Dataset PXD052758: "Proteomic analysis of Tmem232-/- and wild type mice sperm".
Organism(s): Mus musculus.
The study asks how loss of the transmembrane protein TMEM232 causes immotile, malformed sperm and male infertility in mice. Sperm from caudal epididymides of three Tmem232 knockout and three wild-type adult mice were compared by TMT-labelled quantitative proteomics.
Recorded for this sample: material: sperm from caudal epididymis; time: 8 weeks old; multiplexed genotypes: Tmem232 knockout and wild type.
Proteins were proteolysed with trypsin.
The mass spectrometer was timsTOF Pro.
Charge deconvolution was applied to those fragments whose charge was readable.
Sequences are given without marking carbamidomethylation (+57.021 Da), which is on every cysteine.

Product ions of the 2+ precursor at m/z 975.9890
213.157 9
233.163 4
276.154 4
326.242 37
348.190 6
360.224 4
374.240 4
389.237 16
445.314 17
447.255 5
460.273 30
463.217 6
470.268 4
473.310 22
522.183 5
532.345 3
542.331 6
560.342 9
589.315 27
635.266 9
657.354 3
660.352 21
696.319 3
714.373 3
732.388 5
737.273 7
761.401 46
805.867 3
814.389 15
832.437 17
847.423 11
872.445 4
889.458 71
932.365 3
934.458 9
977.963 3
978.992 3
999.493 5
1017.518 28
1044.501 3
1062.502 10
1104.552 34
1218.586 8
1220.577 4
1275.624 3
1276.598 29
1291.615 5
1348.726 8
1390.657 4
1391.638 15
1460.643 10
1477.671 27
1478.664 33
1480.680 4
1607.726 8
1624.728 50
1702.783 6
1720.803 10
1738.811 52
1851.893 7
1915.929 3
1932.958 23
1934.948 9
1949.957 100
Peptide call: VLLFSDGN[Deamidated]SQGATAEAIEK 0.95
Mass error: +2.7 ppm; Matched intensity: 67%; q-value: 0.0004; Protein: Collagen alpha-1(VI) chain (Col6a1, Q04857); Protein positions: 936-954; Organism: Mus musculus; Neutral mass: 1949.963 Da
Peak assignments:
213.157 → b2
276.154 → y2
326.242 → b3
348.190 → internal LFS
374.240 → internal LLF
389.237 → y3
445.314 → a4
460.273 → y4
463.217 → internal LFSD
473.310 → b4
532.345 → a5
542.331 → b5-H2O
560.342 → b5
589.315 → y5
657.354 → b6-H2O
660.352 → y6
696.319 → y14++
714.373 → b7-H2O
732.388 → b7
761.401 → y7
832.437 → y8
847.423 → b8
872.445 → y9-NH3
889.458 → y9
934.458 → b9
999.493 → y10-H2O
1017.518 → y10
1044.501 → b10-H2O
1062.502 → b10
1104.552 → y11
1276.598 → y13
1291.615 → b13
1391.638 → y14
1460.643 → y15-H2O
1478.664 → y15
1607.726 → y16-H2O
1720.803 → y17-H2O
1738.811 → y17
1851.893 → y18